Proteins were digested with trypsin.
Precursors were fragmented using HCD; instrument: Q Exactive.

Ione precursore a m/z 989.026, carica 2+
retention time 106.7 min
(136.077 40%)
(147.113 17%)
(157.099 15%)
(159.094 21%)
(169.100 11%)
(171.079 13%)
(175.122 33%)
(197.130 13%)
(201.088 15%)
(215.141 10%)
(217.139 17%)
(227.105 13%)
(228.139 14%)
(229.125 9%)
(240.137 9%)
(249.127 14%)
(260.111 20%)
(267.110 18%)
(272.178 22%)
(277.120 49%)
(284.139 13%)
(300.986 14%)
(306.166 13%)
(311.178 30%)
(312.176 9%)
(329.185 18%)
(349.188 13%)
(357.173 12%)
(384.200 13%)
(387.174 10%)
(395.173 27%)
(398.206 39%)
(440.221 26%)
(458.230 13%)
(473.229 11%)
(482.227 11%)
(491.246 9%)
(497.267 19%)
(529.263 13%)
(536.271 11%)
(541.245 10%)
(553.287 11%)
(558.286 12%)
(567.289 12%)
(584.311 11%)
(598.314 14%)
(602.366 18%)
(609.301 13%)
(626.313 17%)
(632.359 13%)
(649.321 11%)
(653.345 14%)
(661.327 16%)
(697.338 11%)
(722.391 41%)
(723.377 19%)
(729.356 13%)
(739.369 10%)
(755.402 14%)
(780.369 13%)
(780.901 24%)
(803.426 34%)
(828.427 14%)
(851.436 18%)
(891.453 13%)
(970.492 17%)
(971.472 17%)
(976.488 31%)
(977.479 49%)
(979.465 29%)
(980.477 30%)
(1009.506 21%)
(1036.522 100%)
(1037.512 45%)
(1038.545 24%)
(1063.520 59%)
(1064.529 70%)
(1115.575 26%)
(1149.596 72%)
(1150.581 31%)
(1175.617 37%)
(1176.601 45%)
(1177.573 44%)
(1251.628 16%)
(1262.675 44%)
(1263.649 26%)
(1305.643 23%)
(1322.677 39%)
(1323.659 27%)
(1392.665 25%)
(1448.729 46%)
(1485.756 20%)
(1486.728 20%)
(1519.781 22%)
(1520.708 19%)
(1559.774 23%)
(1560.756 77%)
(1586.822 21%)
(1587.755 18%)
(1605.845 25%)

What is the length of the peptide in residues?
Peptide length = 18 residues.

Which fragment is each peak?
175.122 y(1)
349.188 y(3)
722.391 y(6)
851.436 y(7)
979.465 y(8)
1036.522 y(9)
1149.596 y(10)
1262.675 y(11)
1448.729 y(12)
1519.781 y(13)
329.185 b(4)
458.230 b(5)
529.263 b(6)
828.427 b(8)
240.137 b(3)-H2O
311.178 b(4)-H2O
440.221 b(5)-H2O
697.338 b(7)-H2O
980.477 precursor-NH3²⁺
136.077 Y immonium
159.094 W immonium

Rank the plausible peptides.
ASVAEAWLLGQEPYLSSR
P(correct): 99%
Next best: none in contention

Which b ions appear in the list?
b4, b5, b6 and b8.

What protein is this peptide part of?
Spectrin beta chain, non-erythrocytic 1 (SPTBN1, Q01082), residues 2026 to 2043.

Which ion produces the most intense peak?
m/z 1036.522 is identified as y(9), representing the last 9 residues (GQEPYLSSR), charge 1+.